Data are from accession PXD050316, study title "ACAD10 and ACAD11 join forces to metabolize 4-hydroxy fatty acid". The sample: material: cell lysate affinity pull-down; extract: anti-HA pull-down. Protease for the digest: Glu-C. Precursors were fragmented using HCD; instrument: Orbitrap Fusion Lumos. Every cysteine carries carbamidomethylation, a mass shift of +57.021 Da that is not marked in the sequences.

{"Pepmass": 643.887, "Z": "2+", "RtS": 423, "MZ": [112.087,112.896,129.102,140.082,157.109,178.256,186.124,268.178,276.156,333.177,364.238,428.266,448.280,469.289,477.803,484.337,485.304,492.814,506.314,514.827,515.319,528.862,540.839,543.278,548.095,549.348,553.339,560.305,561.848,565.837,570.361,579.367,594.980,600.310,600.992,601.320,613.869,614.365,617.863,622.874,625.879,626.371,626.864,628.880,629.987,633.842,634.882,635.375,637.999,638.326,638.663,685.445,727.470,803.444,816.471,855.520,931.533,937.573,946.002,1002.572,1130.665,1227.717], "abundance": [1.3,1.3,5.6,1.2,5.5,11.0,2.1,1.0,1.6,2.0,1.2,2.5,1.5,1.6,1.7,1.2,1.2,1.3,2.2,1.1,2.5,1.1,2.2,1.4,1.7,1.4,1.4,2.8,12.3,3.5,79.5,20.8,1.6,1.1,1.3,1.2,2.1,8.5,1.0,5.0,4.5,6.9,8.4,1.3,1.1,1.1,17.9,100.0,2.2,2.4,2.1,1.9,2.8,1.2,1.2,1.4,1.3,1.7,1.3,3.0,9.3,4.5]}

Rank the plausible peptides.
#1 RKAKSRQVGKE, probability 0.99

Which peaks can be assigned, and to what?
276.156 y2, 333.177 y3, 560.305 y5, 803.444 y7, 931.533 y8, 1002.572 y9, 1130.665 y10, 565.837 y10^2+, 484.337 b4, 727.470 b6, 364.238 b6^2+, 428.266 b7^2+, 477.803 b8^2+, 506.314 b9^2+, 570.361 b10^2+, 543.278 y5-NH3, 268.178 b2-NH3, 937.573 b8-NH3, 469.289 b8-NH3^2+, 561.848 b10-NH3^2+, 634.882 prec-H2O^2+, 635.375 prec-NH3^2+, 186.124 internal GK, 112.087 R-NH3 immonium

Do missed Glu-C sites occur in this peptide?
There are none.

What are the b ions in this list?
b4, b6, b7, b8, b9 and b10.

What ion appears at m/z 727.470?
m/z 727.470 is labelled b6, which refers to the first 6 residues (RKAKSR), charge 1+.

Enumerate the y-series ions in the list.
y2, y3, y5, y7, y8, y9 and y10.